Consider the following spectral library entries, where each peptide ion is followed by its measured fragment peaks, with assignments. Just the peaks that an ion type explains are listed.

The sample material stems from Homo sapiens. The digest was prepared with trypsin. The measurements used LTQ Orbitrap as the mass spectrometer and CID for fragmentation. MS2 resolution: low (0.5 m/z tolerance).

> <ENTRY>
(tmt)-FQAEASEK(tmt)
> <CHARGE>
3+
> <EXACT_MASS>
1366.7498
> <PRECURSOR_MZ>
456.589
#Mass	rel. int.	Ion
296.69	0.07	y3++
323.26	0.04	y4-H2O++
332.29	0.05	y4++
353.27	0.06	b4++
376.25	0.20	y1
377.25	0.03	b1
388.77	0.15	b5++
432.32	0.14	y6++ or b6++
450.71	1.00	p-H2O+++
505.29	0.13	y2 or b2
576.30	0.02	b3
592.30	0.11	y3
593.42	0.02	y3 iso1
705.29	0.08	b4
706.32	0.03	b4 iso1
776.38	0.10	b5
777.40	0.03	b5 iso1
Conf.: firm, 99%

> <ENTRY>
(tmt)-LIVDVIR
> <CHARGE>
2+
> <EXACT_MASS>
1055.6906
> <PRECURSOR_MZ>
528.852
#Mass	rel. int.	Ion
158.04	0.02	y1-NH3
174.99	0.14	y1
271.05	0.03	y2-NH3
315.14	0.03	a1
343.06	0.09	b1
387.19	0.89	y3
388.25	0.11	y3 iso1
456.26	0.10	b2
502.18	0.03	y4
519.75	0.06	p-H2O++
555.24	0.05	b3
601.23	0.05	y5
670.34	1.00	b4
671.41	0.21	b4 iso1
769.59	0.29	b5
882.69	0.18	b6
Conf.: firm, 99%

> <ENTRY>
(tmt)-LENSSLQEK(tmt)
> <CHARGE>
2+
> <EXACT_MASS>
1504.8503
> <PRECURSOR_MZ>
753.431
#Mass	rel. int.	Ion
315.25	0.09	a1
343.16	0.19	b1
359.12	0.03	y1-NH3
376.19	0.37	y1
472.16	0.33	b2
473.35	0.02	b2 iso1
505.32	0.23	y2
558.27	0.04	a3
586.24	0.17	b3
633.19	0.25	y3
634.19	0.05	y3 iso1
673.29	0.14	b4
742.22	0.06	b5-H2O
744.77	1.00	p-H2O++
746.33	0.16	y4
747.25	0.02	y4 iso1
760.38	0.15	b5
815.45	0.02	y5-H2O
833.34	0.24	y5
834.22	0.06	y5 iso1
855.31	0.03	b6-H2O
902.35	0.02	y6-H2O
903.36	0.04	y6-NH3
1001.47	0.22	b7
1002.37	0.06	b7 iso1
1017.43	0.05	y7-NH3
1034.47	0.37	y7
1035.31	0.07	y7 iso1
1113.52	0.02	b8-NH3
1130.50	0.46	b8
1131.43	0.09	b8 iso1
1163.61	0.43	y8
1164.58	0.13	y8 iso1
Conf.: firm, 99%

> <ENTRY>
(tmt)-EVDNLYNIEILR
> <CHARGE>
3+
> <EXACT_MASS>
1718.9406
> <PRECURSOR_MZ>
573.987
#Mass	rel. int.	Ion
175.04	0.04	y1
288.18	0.11	y2
322.10	0.04	y5++
379.44	0.12	y6++
401.14	0.58	y3
460.84	0.40	y7++
482.47	0.71	b6++
530.28	0.63	y4
531.35	0.25	y4 iso1
539.58	0.28	b7++
596.21	1.00	b8++
643.40	0.32	y5
644.43	0.12	y5 iso1
660.24	0.13	b9++
687.29	0.42	b4
688.37	0.17	b4 iso1
717.24	0.31	b10++
740.35	0.06	y6-NH3
757.44	0.68	y6
773.82	0.28	b11++
800.37	0.72	b5
903.40	0.09	y7-NH3
920.44	0.23	y7
963.44	0.10	b6
964.46	0.07	b6 iso1
1077.52	0.09	b7
Conf.: firm, 99%

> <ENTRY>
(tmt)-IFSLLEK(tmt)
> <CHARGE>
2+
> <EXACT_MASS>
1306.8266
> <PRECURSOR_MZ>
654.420
#Mass	rel. int.	Ion
315.31	0.21	a1
343.15	0.42	b1
376.27	0.66	y1
377.30	0.06	y1 iso1
462.33	0.04	a2
472.37	0.06	b2-H2O
487.32	0.09	y2-H2O
490.31	0.34	b2
491.30	0.04	b2 iso1
505.29	0.39	y2
506.23	0.08	y2 iso1
549.33	0.06	a3
577.28	0.21	b3
578.14	0.05	b3 iso1
618.32	0.54	y3
619.31	0.08	y3 iso1
645.32	0.44	p-H2O++
672.24	0.17	b4-H2O
690.17	0.35	b4
691.25	0.05	b4 iso1
731.35	0.20	y4
732.41	0.06	y4 iso1
801.49	0.04	y5-NH3
803.39	0.34	b5
818.31	0.44	y5
819.26	0.19	y5 iso1
932.61	0.43	b6
933.74	0.07	b6 iso1
965.57	1.00	y6
966.61	0.16	y6 iso1
Conf.: firm, 98%

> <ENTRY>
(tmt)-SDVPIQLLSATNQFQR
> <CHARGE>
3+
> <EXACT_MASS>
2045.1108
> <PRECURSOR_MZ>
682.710
#Mass	rel. int.	Ion
303.12	0.13	y2
435.39	0.29	b6++
450.10	0.29	y3
451.18	0.07	y3 iso1
531.16	0.29	b3
532.33	0.07	b3 iso1
548.31	0.63	b8++
578.25	0.13	y4
579.33	0.04	y4 iso1
582.68	0.13	b9-H2O++
592.04	0.50	b9++
600.33	0.03	a4
618.61	1.00	b10-H2O++
627.52	0.12	b10++
669.01	0.20	b11-H2O++
676.84	0.33	p-H2O+++
692.29	0.31	y5
693.32	0.13	y5 iso1
734.97	0.04	b12++
741.38	0.08	b5
742.27	0.03	b5 iso1
793.35	0.40	y6
846.31	0.06	y7-H2O
847.33	0.09	y7-NH3
848.31	0.03	y7-NH3 iso1
864.34	0.23	y7
869.32	0.13	b6
872.29	0.22	b14++
933.43	0.15	y8-H2O
934.38	0.20	y8-NH3
935.32	0.06	y8-NH3 iso1
936.32	0.11	b15++
951.43	0.27	y8
952.52	0.16	y8 iso1
982.54	0.11	b7
983.52	0.07	b7 iso1
1064.40	0.04	y9
1065.43	0.03	y9 iso1
1095.57	0.11	b8
1182.64	0.03	b9
1253.80	0.04	b10
1254.87	0.03	b10 iso1
1354.74	0.03	b11
Conf.: firm, 99%